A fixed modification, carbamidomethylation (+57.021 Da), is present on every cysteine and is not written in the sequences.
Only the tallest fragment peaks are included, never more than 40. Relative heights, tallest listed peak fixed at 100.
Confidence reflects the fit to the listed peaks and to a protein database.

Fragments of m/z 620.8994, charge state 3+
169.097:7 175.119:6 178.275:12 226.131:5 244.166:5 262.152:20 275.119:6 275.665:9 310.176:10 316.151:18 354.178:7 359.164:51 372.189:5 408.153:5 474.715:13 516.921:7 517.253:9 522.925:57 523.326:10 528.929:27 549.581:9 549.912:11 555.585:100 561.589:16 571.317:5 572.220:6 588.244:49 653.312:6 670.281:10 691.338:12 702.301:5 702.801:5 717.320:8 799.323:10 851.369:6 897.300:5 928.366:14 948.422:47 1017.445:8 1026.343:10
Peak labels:
y1	175.119
y2	262.152
y6	691.338
y7	851.369
y8	948.422
y8 2+	474.715
y9-H3PO4	1017.445
b2-H3PO4	226.131
b4-H3PO4 2+	275.119
b6-H3PO4 2+	408.153
precursor-H3PO4 3+	588.244
internal VES	316.151
Putative peptide: RS[Phospho]RS[Phospho]VS[Phospho]PCSNVESR
ID confidence: secure, 99%
Calculated monoisotopic mass: 1859.6788 Da | Measured neutral mass: 1859.676 Da | Residues the ladder does not order: R1-S6, S9-E12

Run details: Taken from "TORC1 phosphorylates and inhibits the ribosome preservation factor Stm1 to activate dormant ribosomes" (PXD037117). The study covers Saccharomyces cerevisiae and Homo sapiens. The instrument used was Orbitrap Fusion Lumos.